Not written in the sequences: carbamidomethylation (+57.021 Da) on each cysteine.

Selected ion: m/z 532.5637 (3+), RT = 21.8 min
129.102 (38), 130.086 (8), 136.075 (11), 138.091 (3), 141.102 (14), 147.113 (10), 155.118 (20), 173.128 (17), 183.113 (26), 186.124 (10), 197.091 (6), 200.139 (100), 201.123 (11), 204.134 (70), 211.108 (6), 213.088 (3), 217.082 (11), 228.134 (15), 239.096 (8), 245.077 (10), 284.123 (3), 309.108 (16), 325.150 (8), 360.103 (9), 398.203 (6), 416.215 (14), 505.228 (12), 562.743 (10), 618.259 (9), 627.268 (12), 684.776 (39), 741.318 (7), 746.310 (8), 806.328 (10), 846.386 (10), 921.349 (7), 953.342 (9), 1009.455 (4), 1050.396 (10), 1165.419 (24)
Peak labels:
mz,ion
200.139,a2
204.134,y2
684.776,y11++
129.102,y1-H2O
228.134,b2
416.215,y4
505.228,y8++
627.268,y10++
136.075,imm Y
217.082,int. DE-CO
147.113,y1
186.124,y2-H2O
846.386,y7
562.743,y9++
245.077,int. DE
360.103,int. DEN[Deamidated]
618.259,y10-H2O++
130.086,y1-NH3
325.150,b3-H2O
741.318,y12++
398.203,y4-H2O
211.108,b2-NH3
1009.455,y8
213.088,int. PD
ID: NLDEN[Deamidated]YCRNPDGK
Confidence: 98%
Modified residues: deamidation on N5
Theoretical neutral mass: 1594.6682 Da
Share of listed intensity explained: 69%
Backbone bonds with an ion: 9 of 12
Protein match: Plasminogen (PLG, P00747)
Precursor neutral mass: 1594.669 Da

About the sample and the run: The sample originates from Homo sapiens. Sample conditions: material: depleted plasma; treatment: adalimumab; clinical group: axial spondyloarthritis, non-responder. Proteolytic enzyme: trypsin. The instrument used was Q Exactive HF.